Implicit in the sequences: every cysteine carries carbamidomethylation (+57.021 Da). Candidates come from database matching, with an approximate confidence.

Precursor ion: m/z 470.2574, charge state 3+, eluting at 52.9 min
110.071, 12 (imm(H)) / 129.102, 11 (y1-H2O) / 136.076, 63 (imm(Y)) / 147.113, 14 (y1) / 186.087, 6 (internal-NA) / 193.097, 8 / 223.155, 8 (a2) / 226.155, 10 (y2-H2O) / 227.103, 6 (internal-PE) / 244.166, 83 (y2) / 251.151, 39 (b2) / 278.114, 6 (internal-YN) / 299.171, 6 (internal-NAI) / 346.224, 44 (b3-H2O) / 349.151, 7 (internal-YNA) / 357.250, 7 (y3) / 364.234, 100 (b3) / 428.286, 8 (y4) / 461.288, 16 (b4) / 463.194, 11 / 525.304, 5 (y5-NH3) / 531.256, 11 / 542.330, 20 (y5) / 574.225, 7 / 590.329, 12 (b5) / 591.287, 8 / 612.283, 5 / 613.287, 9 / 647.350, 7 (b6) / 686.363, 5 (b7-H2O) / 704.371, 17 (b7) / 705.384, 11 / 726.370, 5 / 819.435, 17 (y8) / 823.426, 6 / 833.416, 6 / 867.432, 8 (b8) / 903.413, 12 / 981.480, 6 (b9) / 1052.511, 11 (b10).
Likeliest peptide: HLIPEGGYNAIPK
Match probability: 0.99
Modified residues: none | Formula: C65H101N17O18 | Calculated monoisotopic mass: 1407.7510 Da | Order taken from the database: H1-L2

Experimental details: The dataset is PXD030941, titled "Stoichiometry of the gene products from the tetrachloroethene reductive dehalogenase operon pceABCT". Protein digestion was performed with trypsin. Measurements were performed with Orbitrap Exploris 480 as the instrument.